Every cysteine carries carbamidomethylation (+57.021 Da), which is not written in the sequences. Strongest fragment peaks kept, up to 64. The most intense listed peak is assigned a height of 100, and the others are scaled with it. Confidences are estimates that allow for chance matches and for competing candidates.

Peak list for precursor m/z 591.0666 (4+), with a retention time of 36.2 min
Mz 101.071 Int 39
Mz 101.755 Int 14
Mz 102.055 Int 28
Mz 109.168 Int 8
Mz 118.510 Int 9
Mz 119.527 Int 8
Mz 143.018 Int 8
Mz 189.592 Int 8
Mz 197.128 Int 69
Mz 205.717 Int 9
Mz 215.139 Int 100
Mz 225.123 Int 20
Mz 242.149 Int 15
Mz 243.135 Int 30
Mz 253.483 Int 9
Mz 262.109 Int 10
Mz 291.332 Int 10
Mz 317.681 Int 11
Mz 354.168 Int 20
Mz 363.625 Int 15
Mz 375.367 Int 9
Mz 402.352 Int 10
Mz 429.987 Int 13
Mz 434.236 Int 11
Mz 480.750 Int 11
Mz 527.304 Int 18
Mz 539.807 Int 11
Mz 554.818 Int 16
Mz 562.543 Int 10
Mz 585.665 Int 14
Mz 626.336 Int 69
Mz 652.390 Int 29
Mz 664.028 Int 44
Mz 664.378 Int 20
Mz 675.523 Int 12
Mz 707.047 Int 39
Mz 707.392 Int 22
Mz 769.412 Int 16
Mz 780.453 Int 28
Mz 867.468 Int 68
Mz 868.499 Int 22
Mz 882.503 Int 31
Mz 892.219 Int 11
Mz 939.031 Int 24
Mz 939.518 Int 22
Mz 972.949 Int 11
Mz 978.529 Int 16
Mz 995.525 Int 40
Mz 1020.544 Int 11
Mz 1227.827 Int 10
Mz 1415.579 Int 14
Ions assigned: 652.390 is y5 | 867.468 is y7 +SQ | 434.236 is y7^2 | 995.525 is y8 +Q | 554.818 is y9^2 +I | 626.336 is y16^3 | 664.028 is y17^3 +I | 707.047 is y18^3 +E | 243.135 is b2 +EL | 317.681 is y5-H2O^2 | 225.123 is b2-H2O | 354.168 is b3-H2O | 102.055 is a1 | 215.139 is a2 | 242.149 is int IQ | 101.071 is imm(Q)
Matches:
1. ELEIAQDRNIAIQSQFTRTK - fairly high
Modified residues: none | Formula: C101H169N31O34 | Error: -3.2 ppm | Share of listed intensity explained: 51% | Protein: Nucleoprotein TPR (TPR, P12270) | Protein's organism: Homo sapiens | Precursor neutral mass: 2360.237 Da | Order taken from the database: E1-L2, A5-A11, S14-Q15, F16-K20

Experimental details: Organism: Homo sapiens. Proteolytic enzyme: trypsin. Tandem mass spectra were obtained by HCD.